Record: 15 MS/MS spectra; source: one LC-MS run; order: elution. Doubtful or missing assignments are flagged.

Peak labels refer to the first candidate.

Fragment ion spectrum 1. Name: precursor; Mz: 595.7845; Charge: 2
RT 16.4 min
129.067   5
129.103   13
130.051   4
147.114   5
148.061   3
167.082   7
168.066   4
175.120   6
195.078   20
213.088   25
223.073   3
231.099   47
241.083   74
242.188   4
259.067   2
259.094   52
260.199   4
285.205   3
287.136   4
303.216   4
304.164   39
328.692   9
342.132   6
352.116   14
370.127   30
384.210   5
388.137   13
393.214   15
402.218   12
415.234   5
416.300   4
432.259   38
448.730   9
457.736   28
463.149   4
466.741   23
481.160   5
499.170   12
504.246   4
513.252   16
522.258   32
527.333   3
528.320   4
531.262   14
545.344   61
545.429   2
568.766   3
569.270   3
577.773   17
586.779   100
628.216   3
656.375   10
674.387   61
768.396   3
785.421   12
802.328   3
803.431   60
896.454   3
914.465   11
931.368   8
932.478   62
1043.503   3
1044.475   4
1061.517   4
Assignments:
mz,ion
175.120,y1
231.099,a2
241.083,b2-18
259.094,b2
287.136,ER[Deamidated] internal
370.127,b3-18
388.137,b3
393.214,y5-18(2+)
402.218,y5(2+)
457.736,y6-18(2+)
466.741,y6(2+)
499.170,b4-18
522.258,y7-18(2+)
531.262,y7(2+)
586.779,precursor-18(2+)
656.375,y4-18
674.387,y4
785.421,y5-18
803.431,y5
914.465,y6-18
932.478,y6
1043.503,y7-18
1061.517,y7
Peptide: EEEER[Deamidated]WRR, 80%
Measured neutral mass: 1189.554 Da

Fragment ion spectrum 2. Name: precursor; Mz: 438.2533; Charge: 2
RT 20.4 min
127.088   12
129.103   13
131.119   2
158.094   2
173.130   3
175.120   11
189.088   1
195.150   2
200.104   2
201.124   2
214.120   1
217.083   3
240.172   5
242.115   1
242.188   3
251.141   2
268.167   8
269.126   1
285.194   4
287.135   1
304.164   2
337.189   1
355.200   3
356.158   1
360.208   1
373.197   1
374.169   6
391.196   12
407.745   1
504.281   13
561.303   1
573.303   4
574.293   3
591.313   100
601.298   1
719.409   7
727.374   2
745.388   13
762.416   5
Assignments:
mz,ion
158.094,y1-17
173.130,SI-28 internal
175.120,y1
189.088,SE-28 internal
201.124,SI internal
217.083,SE internal
268.167,b2-17
285.194,b2
287.135,y2-17
304.164,y2
355.200,b3-17
373.197,y6-17(2+)
374.169,y3-17
391.196,y3
504.281,y4
573.303,y5-18
591.313,y5
745.388,y6-17
762.416,y6
Peptide: LK[Carbamyl]SISER, 50% / [Carbamyl]-LKSISER, 40%
Measured neutral mass: 874.492 Da

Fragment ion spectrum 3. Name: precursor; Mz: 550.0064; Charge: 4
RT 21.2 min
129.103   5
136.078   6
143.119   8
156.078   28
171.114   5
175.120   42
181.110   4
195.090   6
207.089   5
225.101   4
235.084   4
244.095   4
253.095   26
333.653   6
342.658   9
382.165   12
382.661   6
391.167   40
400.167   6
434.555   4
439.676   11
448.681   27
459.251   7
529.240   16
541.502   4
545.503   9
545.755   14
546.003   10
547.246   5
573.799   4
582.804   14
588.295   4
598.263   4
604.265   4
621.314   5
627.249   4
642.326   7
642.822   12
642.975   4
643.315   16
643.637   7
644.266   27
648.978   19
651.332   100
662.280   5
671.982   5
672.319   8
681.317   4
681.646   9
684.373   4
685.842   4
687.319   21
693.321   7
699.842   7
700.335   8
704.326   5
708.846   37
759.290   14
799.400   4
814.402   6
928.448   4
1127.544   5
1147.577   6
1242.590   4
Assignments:
mz,ion
136.078,Imm-Y
175.120,y1
195.090,HG internal
225.101,a2
235.084,b2-18
244.095,QD internal
253.095,b2
333.653,b5(2+)
382.165,b6-18(2+)
391.167,b6(2+)
434.555,y10(3+)
439.676,b7-18(2+)
448.681,b7(2+)
459.251,y3
529.240,N[Deamidated]ERQ internal
545.503,precursor-18(4+)
545.755,precursor-17(4+)
546.003,precursor-17(4+) iso1
573.799,y9-18(2+)
582.804,y9(2+)
588.295,y4
627.249,b10(2+)
642.326,y10-18(2+)
642.822,y10-17(2+)
648.978,y15(3+)
651.332,y10(2+)
687.319,y16(3+)
699.842,y11-18(2+)
700.335,y11-17(2+)
708.846,y11(2+)
814.402,y6-17
1147.577,y9-17
Peptide: HN[Deamidated]ERQDDHGYISREFHR, 95%
Mass error: +5.4 ppm
Share of listed intensity explained: 68%
Measured neutral mass: 2195.996 Da

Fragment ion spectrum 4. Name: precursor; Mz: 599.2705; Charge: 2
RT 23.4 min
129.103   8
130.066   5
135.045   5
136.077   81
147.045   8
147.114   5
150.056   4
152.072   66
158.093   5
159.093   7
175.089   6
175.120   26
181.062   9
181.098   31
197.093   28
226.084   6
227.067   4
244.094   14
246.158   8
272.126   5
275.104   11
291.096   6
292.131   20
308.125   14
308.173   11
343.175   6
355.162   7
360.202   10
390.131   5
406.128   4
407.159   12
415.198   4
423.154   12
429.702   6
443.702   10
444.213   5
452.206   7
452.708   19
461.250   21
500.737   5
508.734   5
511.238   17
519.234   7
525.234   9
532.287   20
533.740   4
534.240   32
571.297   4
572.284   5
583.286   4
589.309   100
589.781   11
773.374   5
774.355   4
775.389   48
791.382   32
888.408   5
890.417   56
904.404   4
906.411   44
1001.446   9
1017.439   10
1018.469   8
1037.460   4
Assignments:
mz,ion
136.077,Imm-Y
158.093,y1-17
159.093,Imm-W
175.120,y1
244.094,QD internal
246.158,y2
275.104,b2-17
292.131,b2
343.175,y3-17
360.202,y3
390.131,b3-17
407.159,b3
461.250,y4
508.734,y9-18(2+)
532.287,y5
571.297,y6-18
572.284,y6-17
589.309,y6
773.374,y7-18
774.355,y7-17
791.382,y7
888.408,y8-18
906.411,y8
1017.439,y9-17
Peptide: YQDW[Oxidation]GATNAR, 75%
Measured neutral mass: 1196.526 Da

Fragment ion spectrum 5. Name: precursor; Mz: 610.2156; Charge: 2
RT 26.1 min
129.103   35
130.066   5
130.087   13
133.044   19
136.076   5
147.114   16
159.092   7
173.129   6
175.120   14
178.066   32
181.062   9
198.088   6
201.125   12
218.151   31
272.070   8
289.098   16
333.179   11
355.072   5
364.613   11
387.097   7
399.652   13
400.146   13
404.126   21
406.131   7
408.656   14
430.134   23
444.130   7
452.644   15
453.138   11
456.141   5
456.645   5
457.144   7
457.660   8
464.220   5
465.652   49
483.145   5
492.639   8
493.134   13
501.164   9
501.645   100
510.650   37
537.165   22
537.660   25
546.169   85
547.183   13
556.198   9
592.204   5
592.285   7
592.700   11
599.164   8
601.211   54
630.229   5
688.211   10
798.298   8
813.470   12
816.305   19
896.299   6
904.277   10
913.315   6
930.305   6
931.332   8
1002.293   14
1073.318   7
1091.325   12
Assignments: none made
Peptide: unassigned
Measured neutral mass: 1218.417 Da

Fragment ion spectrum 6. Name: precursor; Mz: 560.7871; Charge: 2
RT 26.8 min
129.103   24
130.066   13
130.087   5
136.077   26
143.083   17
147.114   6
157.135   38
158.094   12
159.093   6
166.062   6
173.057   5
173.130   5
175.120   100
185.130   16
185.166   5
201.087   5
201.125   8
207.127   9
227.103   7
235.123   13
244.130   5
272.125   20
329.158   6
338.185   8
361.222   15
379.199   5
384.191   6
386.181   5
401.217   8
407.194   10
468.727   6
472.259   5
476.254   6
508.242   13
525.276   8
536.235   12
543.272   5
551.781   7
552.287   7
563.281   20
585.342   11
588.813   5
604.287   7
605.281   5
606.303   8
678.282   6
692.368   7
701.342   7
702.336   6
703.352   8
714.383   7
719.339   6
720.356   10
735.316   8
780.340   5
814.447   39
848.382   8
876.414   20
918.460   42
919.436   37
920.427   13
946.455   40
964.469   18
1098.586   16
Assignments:
mz,ion
157.135,a2
158.094,y1-17
175.120,y1
185.130,b2
379.199,a4
384.191,y3-17
401.217,y3
407.194,b4
468.727,y8(2+)
472.259,y4
508.242,a5
536.235,b5
551.781,precursor-18(2+)
552.287,precursor-18(2+) iso1
585.342,y5
692.368,a7
714.383,y6
720.356,b7
848.382,y7-17
918.460,a9
946.455,b9
Peptide: AIAEELAPER with a sodium ion in place of a proton (+21.982 Da); the site is not settled, 90%
Measured neutral mass: 1119.560 Da

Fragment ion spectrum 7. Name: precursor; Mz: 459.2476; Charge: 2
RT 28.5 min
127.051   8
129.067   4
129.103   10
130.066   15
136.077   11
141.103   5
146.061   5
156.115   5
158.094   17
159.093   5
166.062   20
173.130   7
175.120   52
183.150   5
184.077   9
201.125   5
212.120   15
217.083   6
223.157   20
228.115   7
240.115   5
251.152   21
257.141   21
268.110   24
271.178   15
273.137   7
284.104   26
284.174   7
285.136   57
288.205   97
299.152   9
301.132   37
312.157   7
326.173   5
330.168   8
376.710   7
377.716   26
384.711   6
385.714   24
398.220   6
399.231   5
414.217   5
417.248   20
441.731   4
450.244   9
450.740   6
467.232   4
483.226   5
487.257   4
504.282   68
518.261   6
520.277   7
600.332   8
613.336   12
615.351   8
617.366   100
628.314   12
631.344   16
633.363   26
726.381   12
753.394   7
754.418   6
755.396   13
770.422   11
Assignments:
mz,ion
158.094,y1-17
173.130,LS-28 internal
175.120,y1
201.125,LS internal
217.083,SE internal
271.178,y2-17
273.137,a2
288.205,y2
301.132,b2
312.157,LSE-18 internal
330.168,LSE internal
376.710,y6-18(2+)
385.714,y6(2+)
414.217,b3
417.248,y3
450.244,precursor-18(2+)
450.740,precursor-17(2+)
483.226,H[Oxidation]LSE internal
487.257,y4-17
504.282,y4
617.366,y5
753.394,y6-17
770.422,y6
Peptide: FH[Oxidation]LSEIR, 75%
Measured neutral mass: 916.481 Da

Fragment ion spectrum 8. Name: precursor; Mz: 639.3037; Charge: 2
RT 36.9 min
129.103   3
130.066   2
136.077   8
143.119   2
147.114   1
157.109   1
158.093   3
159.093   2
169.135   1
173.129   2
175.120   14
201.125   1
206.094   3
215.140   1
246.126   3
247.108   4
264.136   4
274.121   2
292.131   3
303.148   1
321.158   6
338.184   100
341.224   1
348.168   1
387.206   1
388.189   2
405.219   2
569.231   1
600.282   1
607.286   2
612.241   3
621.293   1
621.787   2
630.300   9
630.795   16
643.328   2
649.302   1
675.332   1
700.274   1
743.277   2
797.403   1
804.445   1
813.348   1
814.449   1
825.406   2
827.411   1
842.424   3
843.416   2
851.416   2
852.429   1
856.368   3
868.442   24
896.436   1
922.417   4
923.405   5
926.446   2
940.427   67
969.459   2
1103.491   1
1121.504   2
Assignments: none made
Peptide: unknown
Measured neutral mass: 1276.593 Da

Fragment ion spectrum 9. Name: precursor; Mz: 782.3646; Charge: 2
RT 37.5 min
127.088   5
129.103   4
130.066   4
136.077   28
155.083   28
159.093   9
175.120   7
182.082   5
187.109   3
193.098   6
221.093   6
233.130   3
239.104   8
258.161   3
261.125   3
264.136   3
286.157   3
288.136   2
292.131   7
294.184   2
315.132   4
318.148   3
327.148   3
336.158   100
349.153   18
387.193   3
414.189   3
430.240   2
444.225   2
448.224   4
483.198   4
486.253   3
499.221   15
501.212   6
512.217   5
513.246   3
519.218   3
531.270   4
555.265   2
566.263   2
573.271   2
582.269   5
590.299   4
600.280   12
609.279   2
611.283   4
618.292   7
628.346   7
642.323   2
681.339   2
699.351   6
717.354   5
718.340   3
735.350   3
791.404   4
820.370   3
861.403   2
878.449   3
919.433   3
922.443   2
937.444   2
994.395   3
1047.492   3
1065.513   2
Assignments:
mz,ion
127.088,PG-28 internal
136.077,Imm-Y
155.083,PG internal
159.093,Imm-W
182.082,y1
187.109,b2
221.093,y2-18
233.130,YP-28 internal
239.104,y2
258.161,WV-28 internal
261.125,YP internal
264.136,YQ-28 internal
286.157,WV internal
288.136,TW internal
292.131,YQ internal
318.148,y3-18
336.158,y3
349.153,GYQ internal
444.225,GTWV internal
448.224,VGYQ internal
499.221,y4
512.217,GYQY internal
590.299,a6
600.280,b6-18
618.292,b6
699.351,b7-18
717.354,b7
919.433,b9-18
937.444,b9
1047.492,b10-18
1065.513,b10
Peptide: VSSGTWVGYQYPGY, 99%
Mass error: +6.7 ppm
Share of listed intensity explained: 73%
Measured neutral mass: 1562.715 Da
Cleavage: one end was not made by the enzyme

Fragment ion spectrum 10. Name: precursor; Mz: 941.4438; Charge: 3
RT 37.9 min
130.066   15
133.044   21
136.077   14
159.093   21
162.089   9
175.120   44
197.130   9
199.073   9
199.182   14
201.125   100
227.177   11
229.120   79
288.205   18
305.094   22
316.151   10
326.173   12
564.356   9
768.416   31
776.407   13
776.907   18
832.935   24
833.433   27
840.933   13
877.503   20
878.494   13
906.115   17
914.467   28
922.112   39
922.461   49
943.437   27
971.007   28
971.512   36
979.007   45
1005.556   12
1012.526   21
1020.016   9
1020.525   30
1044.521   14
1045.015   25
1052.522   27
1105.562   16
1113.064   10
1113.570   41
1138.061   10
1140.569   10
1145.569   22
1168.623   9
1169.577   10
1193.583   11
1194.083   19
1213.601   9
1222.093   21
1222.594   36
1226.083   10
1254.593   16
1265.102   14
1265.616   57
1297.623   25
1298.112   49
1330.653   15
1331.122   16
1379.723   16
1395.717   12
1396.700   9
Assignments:
mz,ion
133.044,Imm-C(cam)
136.077,Imm-Y
159.093,Imm-W
175.120,y1
199.182,LL-28 internal
201.125,a2
227.177,LL internal
229.120,b2
288.205,y2
305.094,SGC[Carbamidomethyl] internal
316.151,b3
564.356,y4
776.407,y12(2+)
776.907,y12(2+) iso1
840.933,y13(2+)
877.503,y7
922.461,y14(2+)
979.007,y15(2+)
1005.556,y8
1020.525,y16-64(2+)
1052.522,y16(2+)
1113.570,y17-64(2+)
1145.569,y17(2+)
1168.623,y9
1265.616,y10-17
1297.623,y20(2+)
1395.717,y11
Peptide: VESGC[Carbamidomethyl]WM[Oxidation]LYERP[Oxidation]NYQGQQYLLR, 50% / VESGC[Carbamidomethyl]W[Oxidation]MLYERP[Oxidation]NYQGQQYLLR, 10% / VESGC[Carbamidomethyl]W[Oxidation]M[Oxidation]LYERPNYQGQQYLLR, 5%
Measured neutral mass: 2821.310 Da

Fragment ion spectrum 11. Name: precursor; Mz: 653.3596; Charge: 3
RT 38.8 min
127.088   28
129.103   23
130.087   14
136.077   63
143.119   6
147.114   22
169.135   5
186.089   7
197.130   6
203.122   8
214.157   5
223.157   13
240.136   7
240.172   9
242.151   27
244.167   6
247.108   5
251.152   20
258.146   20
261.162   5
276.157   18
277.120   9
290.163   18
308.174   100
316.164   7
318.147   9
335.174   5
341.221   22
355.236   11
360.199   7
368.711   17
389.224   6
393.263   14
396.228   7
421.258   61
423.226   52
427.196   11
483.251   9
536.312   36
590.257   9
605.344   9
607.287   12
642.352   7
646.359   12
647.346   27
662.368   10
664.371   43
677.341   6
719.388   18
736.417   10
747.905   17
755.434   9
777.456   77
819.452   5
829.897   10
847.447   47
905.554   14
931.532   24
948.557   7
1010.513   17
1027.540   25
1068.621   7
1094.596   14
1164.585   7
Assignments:
mz,ion
129.103,y1-18
130.087,y1-17
136.077,Imm-Y
143.119,a2
147.114,y1
186.089,GQ internal
214.157,IQ-28 internal
223.157,HL-28 internal
242.151,IQ internal
251.152,HL internal
258.146,y2-18
261.162,IF internal
276.157,y2
277.120,FE internal
290.163,b3-18
308.174,b3
335.174,YK[Carbamyl] internal
355.236,IQI internal
360.199,b8(2+)
389.224,QIF internal
393.263,a4
421.258,b4
423.226,y3
427.196,PSGGQ internal
536.312,y4
590.257,PSGGQY internal
605.344,b6
646.359,y5-18
662.368,b7
664.371,y5
719.388,b8
777.456,y6
819.452,a9
847.447,b9
931.532,y7-17
948.557,y7
1010.513,b10
1094.596,y8-17
1164.585,b11-17
Peptide: AVHLPSGGQYK[Carbamyl]IQIFEK, 90%
Mass error: +7.6 ppm
Share of listed intensity explained: 75%
Measured neutral mass: 1957.057 Da

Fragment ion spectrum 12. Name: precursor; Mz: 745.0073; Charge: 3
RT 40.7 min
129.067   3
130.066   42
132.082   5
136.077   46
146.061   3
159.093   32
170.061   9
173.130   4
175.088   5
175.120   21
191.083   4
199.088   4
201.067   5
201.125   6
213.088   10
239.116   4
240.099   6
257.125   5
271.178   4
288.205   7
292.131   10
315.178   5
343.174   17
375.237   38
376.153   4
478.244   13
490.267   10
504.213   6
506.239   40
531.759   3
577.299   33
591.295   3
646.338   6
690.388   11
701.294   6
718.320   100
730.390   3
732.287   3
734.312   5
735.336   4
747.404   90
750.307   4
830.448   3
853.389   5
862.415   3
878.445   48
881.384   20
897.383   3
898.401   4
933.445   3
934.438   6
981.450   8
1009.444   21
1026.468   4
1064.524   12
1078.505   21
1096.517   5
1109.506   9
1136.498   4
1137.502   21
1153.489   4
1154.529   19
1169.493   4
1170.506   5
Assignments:
mz,ion
136.077,Imm-Y
159.093,Imm-W
173.130,LS-28 internal
175.120,y1
201.125,LS internal
213.088,PD internal
257.125,QQ internal
271.178,y2-17
288.205,y2
292.131,YQ internal
315.178,a3
343.174,b3
375.237,y3
376.153,YPD internal
478.244,a4
490.267,y4
504.213,PDYQ internal
506.239,b4
577.299,y5
690.388,y6
701.294,b6-17
718.320,b6
747.404,y7
853.389,a7
878.445,y8
881.384,b7
981.450,a8
1009.444,b8
1078.505,y9-18
1096.517,y9
1109.506,a9
1137.502,b9
Peptide: RGEYPDYQQW[Dioxidation]MGLSDSIR, 90%
Mass error: +4.2 ppm
Share of listed intensity explained: 77%
Measured neutral mass: 2232.000 Da

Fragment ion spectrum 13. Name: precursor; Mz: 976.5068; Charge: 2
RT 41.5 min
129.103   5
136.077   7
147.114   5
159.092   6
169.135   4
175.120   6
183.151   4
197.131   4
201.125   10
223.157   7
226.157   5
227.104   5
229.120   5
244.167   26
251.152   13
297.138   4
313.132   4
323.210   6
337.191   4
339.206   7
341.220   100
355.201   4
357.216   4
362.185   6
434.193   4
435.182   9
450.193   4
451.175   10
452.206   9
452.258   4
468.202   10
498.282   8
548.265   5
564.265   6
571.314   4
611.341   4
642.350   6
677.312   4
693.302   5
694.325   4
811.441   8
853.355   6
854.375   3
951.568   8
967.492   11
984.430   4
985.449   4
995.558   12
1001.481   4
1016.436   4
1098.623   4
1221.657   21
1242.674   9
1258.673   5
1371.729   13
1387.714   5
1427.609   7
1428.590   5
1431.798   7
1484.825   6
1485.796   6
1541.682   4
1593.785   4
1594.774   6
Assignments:
mz,ion
129.103,y1-18
147.114,y1
159.092,Imm-W
169.135,PV-28 internal
197.131,PV internal
223.157,HL-28 internal
226.157,y2-18
227.104,EP internal
244.167,y2
251.152,HL internal
313.132,b2-18
323.210,y3-18
341.220,y3
450.193,b3-18
451.175,b3-17
452.258,y4-18
468.202,b3
564.265,b4-17
571.314,y5
611.341,PVLATE internal
642.350,y6
693.302,b5-17
811.441,y15(2+)
854.375,b7
951.568,y9
967.492,precursor-18(2+)
984.430,b8-17
1098.623,y10
1242.674,y12
1371.729,y13
1484.825,y14
1593.785,b14-18
1594.774,b14-17
Peptide: QW[Oxidation]HLEGSFPVLATEPPK, 70%
Measured neutral mass: 1950.999 Da

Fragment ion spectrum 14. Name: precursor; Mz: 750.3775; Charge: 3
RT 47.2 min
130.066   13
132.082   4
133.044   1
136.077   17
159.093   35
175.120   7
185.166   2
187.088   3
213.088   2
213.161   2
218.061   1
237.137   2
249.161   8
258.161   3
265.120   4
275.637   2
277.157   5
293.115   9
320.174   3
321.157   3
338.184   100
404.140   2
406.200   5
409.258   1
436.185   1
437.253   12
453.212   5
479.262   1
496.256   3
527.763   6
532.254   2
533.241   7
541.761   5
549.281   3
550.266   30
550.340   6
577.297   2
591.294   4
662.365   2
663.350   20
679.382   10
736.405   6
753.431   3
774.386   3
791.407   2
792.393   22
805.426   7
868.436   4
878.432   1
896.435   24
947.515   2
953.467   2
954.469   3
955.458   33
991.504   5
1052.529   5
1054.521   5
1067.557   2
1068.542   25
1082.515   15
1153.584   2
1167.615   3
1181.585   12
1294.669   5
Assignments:
mz,ion
133.044,Imm-C(cam)
136.077,Imm-Y
159.093,Imm-W
175.120,y1
185.166,VL-28 internal
213.088,PN[Deamidated] internal
213.161,VL internal
218.061,GC[Carbamidomethyl] internal
237.137,HV internal
249.161,LY-28 internal
265.120,YE-28 internal
275.637,y4(2+)
277.157,LY internal
293.115,YE internal
320.174,b3-18
321.157,y2-17
338.184,b3
404.140,GC[Carbamidomethyl]W internal
406.200,LYE internal
409.258,a4
436.185,y3-17
437.253,b4
453.212,y3
479.262,HVLE internal
532.254,y4-18
533.241,y4-17
541.761,b9(2+)
550.266,y4
550.340,b5
591.294,b10(2+)
663.350,y5
679.382,b6
736.405,b7
774.386,y6-18
792.393,y6
868.436,a8
878.432,b8-18
896.435,b8
955.458,y7
1054.521,a9
1068.542,y8
1082.515,b9
1153.584,a10
1167.615,y9
1181.585,b10
1294.669,b11
Peptide: SLHVLEGC[Carbamidomethyl]WVLYELPN[Deamidated]YR, 95%
Mass error: +5.3 ppm
Share of listed intensity explained: 88%
Measured neutral mass: 2248.111 Da

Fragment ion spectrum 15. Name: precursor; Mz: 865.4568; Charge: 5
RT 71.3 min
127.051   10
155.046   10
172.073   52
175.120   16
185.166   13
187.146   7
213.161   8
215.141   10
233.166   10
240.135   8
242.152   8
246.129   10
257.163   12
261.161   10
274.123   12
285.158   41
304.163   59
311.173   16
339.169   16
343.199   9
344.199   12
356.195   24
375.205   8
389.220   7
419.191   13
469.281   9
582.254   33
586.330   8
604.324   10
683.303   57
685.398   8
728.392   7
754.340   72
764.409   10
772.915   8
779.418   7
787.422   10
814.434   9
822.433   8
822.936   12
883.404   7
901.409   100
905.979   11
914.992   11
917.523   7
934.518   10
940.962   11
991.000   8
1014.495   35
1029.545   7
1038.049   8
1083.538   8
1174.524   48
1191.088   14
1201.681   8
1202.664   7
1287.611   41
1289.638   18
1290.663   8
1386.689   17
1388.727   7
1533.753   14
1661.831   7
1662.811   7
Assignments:
mz,ion
155.046,b2-17
172.073,b2
175.120,y1
185.166,VL-28 internal
187.146,TL-28 internal
213.161,VL internal
215.141,TL internal
233.166,IF-28 internal
242.152,LQ internal
246.129,LC[Carbamidomethyl]-28 internal
257.163,a3
261.161,IF internal
274.123,LC[Carbamidomethyl] internal
285.158,b3
304.163,y2
339.169,b4-17
343.199,TLQ internal
356.195,b4
375.205,QFV internal
389.220,LQF internal
419.191,y3
469.281,b5
582.254,y4
683.303,y5
754.340,y6
787.422,b16(2+)
814.434,b17-17(2+)
822.936,b17(2+)
883.404,y7-18
901.409,y7
914.992,b19-18(2+)
934.518,b9
1014.495,y8
1029.545,b21-17(2+)
1038.049,b21(2+)
1174.524,y9
1201.681,b12
1287.611,y10
1386.689,y11
1533.753,y12
Peptide: GNLALNTLHPAVSVGQ[Deamidated]ATTVEIFLTLQFVLC[Carbamidomethyl]IFATYDER, 70% / GNLALN[Deamidated]TLHPAVSVGQATTVEIFLTLQFVLC[Carbamidomethyl]IFATYDER, 10%
Measured neutral mass: 4322.248 Da

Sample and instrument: Taxonomy: Homo sapiens. Sample conditions: material: lens fiber cells; extract: urea-insoluble fraction. The proteins underwent trypsin digestion. MS2 spectra: HCD, acquired on Q Exactive.